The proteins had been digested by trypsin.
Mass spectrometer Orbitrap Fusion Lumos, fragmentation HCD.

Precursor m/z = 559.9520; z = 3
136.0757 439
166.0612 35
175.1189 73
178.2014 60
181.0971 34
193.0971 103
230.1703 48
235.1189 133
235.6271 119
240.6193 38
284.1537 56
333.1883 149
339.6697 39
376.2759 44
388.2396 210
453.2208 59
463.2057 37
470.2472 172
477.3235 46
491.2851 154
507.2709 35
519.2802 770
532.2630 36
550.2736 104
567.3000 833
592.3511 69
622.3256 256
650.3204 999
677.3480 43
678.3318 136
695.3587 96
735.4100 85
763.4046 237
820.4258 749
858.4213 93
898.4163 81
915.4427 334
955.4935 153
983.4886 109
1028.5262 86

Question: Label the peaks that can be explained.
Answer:
175.12: y1+
333.19: y3+
470.25: y4+
235.63: y4++
567.30: y5+
284.15: y5++
695.36: y6+
858.42: y7+
915.44: y8+
1028.53: y9+
388.24: b2+
519.28: b3+
650.32: b4+
763.40: b5+
820.43: b6+
983.49: b7+
453.22: y4-NH3+
550.27: y5-NH3+
677.35: y6-H2O+
678.33: y6-NH3+
339.67: y6-NH3++
898.42: y8-NH3+
491.29: a3+
622.33: a4+
735.41: a5+
955.49: a7+
235.12: int(PH)
136.08: immonium Y
230.17: intact tag

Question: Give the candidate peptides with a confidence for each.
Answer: {"[+229.1629]-GTMMIGYQPHGTR": "99%"}

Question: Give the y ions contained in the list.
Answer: y1, y3, y4, y5, y6, y7, y8 and y9.

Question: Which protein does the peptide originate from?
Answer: Cysteine sulfinic acid decarboxylase (Csad, Q9DBE0), residues 449 to 461.